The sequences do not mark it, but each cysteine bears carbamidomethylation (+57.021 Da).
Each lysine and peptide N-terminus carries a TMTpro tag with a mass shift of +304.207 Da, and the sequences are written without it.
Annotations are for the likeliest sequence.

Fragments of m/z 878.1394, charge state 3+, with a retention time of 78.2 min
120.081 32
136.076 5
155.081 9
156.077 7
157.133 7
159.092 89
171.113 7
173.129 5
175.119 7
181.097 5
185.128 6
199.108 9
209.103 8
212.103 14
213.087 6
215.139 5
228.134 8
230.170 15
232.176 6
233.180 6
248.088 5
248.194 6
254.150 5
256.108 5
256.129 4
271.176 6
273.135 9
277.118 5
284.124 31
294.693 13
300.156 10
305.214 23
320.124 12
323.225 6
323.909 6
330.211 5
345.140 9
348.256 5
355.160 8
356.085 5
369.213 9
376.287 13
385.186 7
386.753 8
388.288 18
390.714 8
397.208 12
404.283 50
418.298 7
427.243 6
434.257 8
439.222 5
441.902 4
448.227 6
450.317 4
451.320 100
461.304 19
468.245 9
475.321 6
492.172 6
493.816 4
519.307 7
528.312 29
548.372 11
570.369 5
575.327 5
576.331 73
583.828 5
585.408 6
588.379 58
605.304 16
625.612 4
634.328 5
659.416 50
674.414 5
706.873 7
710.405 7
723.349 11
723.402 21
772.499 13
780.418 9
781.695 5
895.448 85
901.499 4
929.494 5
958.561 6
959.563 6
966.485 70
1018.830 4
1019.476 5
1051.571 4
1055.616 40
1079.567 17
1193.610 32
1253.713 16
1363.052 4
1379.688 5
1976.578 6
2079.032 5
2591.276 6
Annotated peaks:
- y1, 451.320
- y2, 588.379
- y2++, 294.693
- y3, 659.416
- y3++, 330.211
- y4, 772.499
- y4++, 386.753
- y6, 958.561
- y7, 1055.616
- y7++, 528.312
- y9, 1253.713
- b1, 404.283
- b2, 461.304
- b3, 576.331
- b4, 723.402
- b5, 780.418
- b6, 895.448
- b7, 966.485
- b8, 1079.567
- b9, 1193.610
- b10, 1379.688
- y2-H2O, 570.369
- y7-H2O++, 519.307
- a1, 376.287
- a8, 1051.571
- int PG, 155.081
- int AI-CO, 157.133
- int PT-CO, 171.113
- int PT-H2O, 181.097
- int AI, 185.128
- int PT, 199.108
- int AH, 209.103
- int IN, 228.134
- int TPG, 256.129
- int PGE, 284.124
- int DAI, 300.156
- int GDF, 320.124
- int WPT, 385.186
- int PGEI, 397.208
- int PGEIA, 468.245
- int PGEIAH, 605.304
- Imm-F, 120.081
- Imm-W, 159.092
- intact tag, 305.214
- y6 iso1, 959.563
Interpretation: VGDFGDAINWPTPGEIAHK
Match probability: 99%
Mods: only the fixed ones
Formula: C108[13C]14H184N26[15N]4O34
Theoretical neutral mass: 2631.3942 Da
Precursor error: +0.8 ppm
Share of listed intensity explained: 75%
Bond coverage: 16 of 18
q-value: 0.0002
Source protein: La ribonucleoprotein 1, translational regulator (Larp1, A0A8I6GJC3)
Species: Rattus norvegicus
Measured neutral mass: 2631.396 Da
Order not fixed by the main ion series: P11-T12, G14-E15

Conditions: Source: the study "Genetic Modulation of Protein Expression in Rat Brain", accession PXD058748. Species sampled: Rattus norvegicus. Recorded for this sample: material: whole brain. enzyme=trypsin. The mass spectrometer used was Orbitrap Fusion, with HCD as the fragmentation method.